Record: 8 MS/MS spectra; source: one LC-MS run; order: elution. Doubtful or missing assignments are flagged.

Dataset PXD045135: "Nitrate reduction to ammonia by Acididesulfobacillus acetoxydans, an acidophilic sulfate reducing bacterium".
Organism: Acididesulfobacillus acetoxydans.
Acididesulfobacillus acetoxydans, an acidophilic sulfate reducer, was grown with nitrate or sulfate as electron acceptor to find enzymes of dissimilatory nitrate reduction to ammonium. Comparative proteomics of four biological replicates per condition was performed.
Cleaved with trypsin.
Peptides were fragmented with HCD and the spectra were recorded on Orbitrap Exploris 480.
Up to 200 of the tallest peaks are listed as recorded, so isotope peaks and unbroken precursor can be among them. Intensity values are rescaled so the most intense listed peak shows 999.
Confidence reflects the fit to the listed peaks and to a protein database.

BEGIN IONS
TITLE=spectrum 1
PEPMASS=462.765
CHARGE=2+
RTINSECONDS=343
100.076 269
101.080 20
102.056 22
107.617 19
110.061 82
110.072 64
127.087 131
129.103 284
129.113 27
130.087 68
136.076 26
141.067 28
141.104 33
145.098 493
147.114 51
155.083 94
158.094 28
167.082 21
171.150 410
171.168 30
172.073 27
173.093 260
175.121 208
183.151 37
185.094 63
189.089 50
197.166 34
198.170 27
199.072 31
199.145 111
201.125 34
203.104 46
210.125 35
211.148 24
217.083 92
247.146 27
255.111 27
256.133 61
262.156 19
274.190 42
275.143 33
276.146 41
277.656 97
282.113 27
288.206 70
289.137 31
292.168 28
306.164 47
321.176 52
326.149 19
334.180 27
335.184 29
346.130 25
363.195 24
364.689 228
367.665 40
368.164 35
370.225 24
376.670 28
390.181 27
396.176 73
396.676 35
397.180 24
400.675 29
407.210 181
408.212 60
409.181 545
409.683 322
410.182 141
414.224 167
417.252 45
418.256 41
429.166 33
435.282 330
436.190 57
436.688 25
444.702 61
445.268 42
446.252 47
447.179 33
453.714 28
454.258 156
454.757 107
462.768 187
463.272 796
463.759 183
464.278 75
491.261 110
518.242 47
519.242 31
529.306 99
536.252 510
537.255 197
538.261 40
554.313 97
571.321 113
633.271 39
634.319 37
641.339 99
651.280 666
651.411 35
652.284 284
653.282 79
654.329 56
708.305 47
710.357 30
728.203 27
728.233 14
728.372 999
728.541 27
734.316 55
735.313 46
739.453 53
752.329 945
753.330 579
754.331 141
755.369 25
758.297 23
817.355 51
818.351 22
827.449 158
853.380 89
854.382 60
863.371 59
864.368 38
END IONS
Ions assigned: -
Likeliest peptide: unidentified

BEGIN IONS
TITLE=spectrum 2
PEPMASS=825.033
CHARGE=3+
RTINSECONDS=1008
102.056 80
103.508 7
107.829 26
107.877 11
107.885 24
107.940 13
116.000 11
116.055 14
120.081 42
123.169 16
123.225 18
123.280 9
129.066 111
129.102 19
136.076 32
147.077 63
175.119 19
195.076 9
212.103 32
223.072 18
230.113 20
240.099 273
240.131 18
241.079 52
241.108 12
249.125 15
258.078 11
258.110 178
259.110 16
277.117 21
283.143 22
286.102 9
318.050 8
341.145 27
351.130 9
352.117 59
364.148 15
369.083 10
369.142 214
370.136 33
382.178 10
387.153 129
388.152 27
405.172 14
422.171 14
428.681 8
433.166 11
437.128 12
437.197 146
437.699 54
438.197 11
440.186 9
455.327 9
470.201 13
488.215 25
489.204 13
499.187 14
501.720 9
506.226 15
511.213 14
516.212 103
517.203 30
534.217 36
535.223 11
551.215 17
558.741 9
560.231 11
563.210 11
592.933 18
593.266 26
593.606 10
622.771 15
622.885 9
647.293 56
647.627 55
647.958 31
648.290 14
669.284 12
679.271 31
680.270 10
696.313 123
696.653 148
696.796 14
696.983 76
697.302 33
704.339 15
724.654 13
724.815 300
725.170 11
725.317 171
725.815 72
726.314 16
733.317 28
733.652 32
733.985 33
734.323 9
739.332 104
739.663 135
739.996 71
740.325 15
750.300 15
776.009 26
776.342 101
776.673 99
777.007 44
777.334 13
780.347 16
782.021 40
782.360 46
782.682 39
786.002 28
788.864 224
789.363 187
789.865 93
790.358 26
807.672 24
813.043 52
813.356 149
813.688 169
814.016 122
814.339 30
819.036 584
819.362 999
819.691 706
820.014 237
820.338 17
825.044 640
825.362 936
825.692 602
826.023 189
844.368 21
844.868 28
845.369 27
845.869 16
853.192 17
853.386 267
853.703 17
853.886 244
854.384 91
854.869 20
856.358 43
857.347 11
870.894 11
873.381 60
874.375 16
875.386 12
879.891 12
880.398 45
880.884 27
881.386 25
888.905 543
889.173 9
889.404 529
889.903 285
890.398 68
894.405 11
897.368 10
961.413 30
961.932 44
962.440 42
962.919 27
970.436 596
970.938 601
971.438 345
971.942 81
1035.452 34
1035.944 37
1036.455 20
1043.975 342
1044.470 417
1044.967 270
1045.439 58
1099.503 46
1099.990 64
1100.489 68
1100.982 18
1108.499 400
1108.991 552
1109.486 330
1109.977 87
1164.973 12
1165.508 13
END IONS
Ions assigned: -
Likeliest peptide: unidentified

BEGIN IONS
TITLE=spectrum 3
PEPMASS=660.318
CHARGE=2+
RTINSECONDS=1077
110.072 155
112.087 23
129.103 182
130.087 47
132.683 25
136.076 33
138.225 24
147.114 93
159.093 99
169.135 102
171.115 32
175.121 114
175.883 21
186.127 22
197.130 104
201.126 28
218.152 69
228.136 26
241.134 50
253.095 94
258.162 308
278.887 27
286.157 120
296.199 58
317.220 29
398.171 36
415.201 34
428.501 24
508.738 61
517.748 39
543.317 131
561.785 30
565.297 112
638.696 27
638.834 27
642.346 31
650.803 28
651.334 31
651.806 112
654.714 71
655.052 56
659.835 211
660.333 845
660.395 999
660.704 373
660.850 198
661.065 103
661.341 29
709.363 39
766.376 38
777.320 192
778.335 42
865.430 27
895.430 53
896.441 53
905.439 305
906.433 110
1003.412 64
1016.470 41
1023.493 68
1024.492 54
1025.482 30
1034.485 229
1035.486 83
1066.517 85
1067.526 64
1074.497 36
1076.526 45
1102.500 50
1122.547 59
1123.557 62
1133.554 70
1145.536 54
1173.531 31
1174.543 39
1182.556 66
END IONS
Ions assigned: -
Likeliest peptide: no confident match

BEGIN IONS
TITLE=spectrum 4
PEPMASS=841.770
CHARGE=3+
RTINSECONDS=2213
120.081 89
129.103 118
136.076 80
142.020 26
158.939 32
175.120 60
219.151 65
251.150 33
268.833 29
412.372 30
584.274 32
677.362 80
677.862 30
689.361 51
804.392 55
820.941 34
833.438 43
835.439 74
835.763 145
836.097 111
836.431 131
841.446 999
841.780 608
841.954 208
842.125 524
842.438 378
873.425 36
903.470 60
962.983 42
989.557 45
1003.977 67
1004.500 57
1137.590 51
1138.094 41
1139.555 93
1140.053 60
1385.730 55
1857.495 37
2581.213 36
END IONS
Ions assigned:
y1 175.120
y6 689.361
y7 804.392
y8 903.470
b10++ 584.274
precursor-H2O+++ 835.763
immonium Y 136.076
precursor-H2O+++ iso1 836.097
precursor-H2O+++ iso2 836.431
Likeliest peptide: NYLINEHPDAIINLVDGTNLER (tentative, 60%); alternatively other (tentative, 40%)

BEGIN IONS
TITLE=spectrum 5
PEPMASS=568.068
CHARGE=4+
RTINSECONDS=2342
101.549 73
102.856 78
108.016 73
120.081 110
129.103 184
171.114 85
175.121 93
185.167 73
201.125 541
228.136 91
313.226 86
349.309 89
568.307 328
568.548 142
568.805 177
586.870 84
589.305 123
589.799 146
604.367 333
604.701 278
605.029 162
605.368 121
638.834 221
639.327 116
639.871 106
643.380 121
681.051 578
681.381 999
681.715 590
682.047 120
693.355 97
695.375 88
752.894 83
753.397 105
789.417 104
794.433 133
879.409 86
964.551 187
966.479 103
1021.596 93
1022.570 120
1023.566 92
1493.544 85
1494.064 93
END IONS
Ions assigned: -
Likeliest peptide: unassigned

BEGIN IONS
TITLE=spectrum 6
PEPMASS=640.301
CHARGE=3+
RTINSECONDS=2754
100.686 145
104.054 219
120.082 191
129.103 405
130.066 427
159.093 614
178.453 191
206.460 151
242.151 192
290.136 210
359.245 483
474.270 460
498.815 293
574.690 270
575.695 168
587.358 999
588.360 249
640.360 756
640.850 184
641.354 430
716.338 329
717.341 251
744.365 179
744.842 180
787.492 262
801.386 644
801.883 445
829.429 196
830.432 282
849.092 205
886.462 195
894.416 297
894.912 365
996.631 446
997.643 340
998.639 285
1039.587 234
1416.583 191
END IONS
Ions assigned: -
Likeliest peptide: unassigned

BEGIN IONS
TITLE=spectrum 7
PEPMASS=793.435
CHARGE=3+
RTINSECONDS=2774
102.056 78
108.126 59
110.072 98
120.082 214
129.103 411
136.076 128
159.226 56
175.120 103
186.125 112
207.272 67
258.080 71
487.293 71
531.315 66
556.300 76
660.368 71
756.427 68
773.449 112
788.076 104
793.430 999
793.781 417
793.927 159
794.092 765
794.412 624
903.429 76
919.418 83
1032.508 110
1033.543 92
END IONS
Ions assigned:
y1 175.120
y4 531.315
y5 660.368
y6 773.449
b8 919.418
b9 1032.508
y6-NH3 756.427
precursor+++ 793.430
immonium E 102.056
immonium F 120.082
Likeliest peptide: FNDIKEGDIIEAFILEEVKR (fairly confident, 90%)
Modified residues: none

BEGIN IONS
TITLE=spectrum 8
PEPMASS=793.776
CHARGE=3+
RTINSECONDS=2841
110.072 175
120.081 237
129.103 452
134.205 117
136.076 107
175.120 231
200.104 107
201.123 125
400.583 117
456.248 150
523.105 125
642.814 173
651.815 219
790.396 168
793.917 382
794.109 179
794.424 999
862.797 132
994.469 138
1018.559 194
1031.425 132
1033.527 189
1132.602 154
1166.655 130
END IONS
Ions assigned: -
Likeliest peptide: none found